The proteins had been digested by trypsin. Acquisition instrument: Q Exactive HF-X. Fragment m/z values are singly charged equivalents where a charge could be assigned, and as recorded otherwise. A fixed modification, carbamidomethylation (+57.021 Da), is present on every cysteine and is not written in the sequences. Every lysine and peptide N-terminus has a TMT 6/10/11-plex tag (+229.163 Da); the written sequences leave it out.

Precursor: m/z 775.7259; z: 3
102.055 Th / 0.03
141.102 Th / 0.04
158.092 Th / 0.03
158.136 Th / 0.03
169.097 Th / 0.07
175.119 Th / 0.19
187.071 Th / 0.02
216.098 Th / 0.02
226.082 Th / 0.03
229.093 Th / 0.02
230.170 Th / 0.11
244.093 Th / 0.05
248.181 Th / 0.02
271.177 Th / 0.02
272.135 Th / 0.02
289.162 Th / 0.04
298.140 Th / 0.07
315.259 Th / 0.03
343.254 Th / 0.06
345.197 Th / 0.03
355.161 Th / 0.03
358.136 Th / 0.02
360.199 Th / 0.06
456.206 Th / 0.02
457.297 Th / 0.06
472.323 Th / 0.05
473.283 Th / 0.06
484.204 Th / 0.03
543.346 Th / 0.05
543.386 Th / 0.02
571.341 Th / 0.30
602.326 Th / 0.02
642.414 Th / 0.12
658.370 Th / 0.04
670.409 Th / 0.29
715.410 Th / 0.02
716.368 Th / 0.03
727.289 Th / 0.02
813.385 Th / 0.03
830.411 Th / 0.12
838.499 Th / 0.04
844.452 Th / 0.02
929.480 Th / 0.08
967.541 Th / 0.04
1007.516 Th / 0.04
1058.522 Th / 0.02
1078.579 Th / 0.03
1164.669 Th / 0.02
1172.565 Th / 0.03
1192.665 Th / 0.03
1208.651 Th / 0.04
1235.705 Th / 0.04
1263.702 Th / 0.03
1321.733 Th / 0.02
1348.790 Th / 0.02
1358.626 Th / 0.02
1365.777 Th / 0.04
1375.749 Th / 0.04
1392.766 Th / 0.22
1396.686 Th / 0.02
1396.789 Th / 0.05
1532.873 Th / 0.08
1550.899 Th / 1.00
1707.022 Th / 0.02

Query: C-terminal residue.
Residue: arginine (R).

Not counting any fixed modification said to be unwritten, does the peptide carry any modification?
No, there is none to report.

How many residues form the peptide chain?
19 residues.

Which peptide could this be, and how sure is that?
{"INNVPAEGENEVNNELANR": "99%"}

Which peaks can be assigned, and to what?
{"175.119": "y1", "289.162": "y2", "360.199": "y3", "473.283": "y4", "602.326": "y5", "716.368": "y6", "830.411": "y7", "929.480": "y8", "1058.522": "y9", "1172.565": "y10", "1358.626": "y12", "343.254": "b1", "457.297": "b2", "571.341": "b3", "670.409": "b4", "838.499": "b6", "967.541": "b7", "1396.686": "b11", "158.092": "y1-NH3", "272.135": "y2-NH3", "813.385": "y7-NH3", "315.259": "a1", "543.346": "a3", "642.414": "a4", "298.140": "internal PAE", "355.161": "internal PAEG", "358.136": "internal NNE", "484.204": "internal PAEGE", "102.055": "imm(E)", "230.170": "whole tag"}

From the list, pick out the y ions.
y1, y2, y3, y4, y5, y6, y7, y8, y9, y10 and y12.

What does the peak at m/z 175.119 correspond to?
The ion at m/z 175.119 is y1, corresponding to the last residue (R), charge 1+.